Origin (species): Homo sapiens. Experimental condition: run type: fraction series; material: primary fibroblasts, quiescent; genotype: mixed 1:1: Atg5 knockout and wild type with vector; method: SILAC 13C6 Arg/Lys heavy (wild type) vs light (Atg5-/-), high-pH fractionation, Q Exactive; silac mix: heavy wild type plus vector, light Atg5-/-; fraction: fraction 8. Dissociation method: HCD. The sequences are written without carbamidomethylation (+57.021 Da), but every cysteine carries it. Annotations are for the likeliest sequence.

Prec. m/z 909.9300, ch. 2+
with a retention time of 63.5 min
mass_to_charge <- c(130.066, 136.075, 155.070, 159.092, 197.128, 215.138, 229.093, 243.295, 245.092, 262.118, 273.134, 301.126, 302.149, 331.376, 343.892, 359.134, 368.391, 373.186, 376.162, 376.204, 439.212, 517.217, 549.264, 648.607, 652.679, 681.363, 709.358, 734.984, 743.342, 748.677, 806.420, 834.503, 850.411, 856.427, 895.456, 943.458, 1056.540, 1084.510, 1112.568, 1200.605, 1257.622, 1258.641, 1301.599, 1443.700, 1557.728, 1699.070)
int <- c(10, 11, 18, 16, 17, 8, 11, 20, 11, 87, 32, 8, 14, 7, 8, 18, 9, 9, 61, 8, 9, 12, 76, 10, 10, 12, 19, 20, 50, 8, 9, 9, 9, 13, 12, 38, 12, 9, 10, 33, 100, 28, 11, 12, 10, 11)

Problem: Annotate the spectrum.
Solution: {"549.26": "y6", "743.34": "y8", "856.43": "y9", "943.46": "y10", "1056.54": "y11", "1200.61": "y13", "1257.62": "y14", "1443.70": "y15", "1557.73": "y16", "262.12": "b2", "376.16": "b3", "245.09": "b2-NH3", "359.13": "b3-NH3", "229.09": "internal NN", "273.13": "internal NW-CO", "301.13": "internal NW", "302.15": "internal PFG", "373.19": "internal PFGA", "159.09": "imm(W)"}

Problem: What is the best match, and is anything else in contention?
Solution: FNNWGGSLSLGHPFGATG 0.99